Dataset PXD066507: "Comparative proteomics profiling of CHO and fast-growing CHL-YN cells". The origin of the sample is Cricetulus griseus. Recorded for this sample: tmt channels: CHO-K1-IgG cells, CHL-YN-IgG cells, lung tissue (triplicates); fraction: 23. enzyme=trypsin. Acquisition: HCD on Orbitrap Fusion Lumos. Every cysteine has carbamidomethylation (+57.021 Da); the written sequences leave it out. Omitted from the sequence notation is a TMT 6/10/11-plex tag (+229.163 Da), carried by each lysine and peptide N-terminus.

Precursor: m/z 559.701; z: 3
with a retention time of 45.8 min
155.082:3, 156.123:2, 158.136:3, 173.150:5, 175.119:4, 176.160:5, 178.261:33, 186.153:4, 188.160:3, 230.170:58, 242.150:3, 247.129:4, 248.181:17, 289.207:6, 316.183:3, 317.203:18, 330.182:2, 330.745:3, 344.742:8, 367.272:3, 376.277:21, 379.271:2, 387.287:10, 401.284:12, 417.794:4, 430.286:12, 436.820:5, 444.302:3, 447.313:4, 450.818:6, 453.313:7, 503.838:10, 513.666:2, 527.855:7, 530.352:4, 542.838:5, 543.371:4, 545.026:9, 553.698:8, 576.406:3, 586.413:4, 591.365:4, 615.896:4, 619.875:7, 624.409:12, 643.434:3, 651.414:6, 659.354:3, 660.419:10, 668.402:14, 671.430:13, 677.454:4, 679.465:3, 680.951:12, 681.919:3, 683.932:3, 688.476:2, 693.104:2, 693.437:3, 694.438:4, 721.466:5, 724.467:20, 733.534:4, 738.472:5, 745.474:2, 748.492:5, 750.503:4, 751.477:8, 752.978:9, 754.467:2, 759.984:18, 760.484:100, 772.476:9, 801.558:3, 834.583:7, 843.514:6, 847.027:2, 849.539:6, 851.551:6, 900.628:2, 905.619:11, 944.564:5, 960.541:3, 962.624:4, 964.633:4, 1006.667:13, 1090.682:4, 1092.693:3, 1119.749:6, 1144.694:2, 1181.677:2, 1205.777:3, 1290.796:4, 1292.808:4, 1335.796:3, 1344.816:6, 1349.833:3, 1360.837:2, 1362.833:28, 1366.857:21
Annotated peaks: 376.277 (y1 +K), 733.534 (y2 +K), 367.272 (y2^2), 834.583 (y3 +T), 417.794 (y3^2), 905.619 (y4 +A), 453.313 (y4^2), 1006.667 (y5 +T), 503.838 (y5^2), 1119.749 (y6 +L), 624.409 (y7^2 +Q), 680.951 (y8^2 +L), 317.203 (b1 +S), 430.286 (b2 +L), 671.430 (b4 +QL), 772.476 (b5 +T), 843.514 (b6 +A), 944.564 (b7 +T), 651.414 (b8^2 +K), 615.896 (y7-NH3^2), 754.467 (b5-H2O), 289.207 (a1), 530.352 (a3), 643.434 (a4), 553.698 (precursor-H2O^3), 230.170 (whole tag)
Shortlist:
1. SLQLTATKK (99%)
Mods: only the fixed ones
Elemental formula: C67[13C]12H140N15[15N]3O20
Theoretical neutral mass: 1676.0805 Da
Cleavages seen: 8 of 8
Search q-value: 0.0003
Observed mass: 1676.081 Da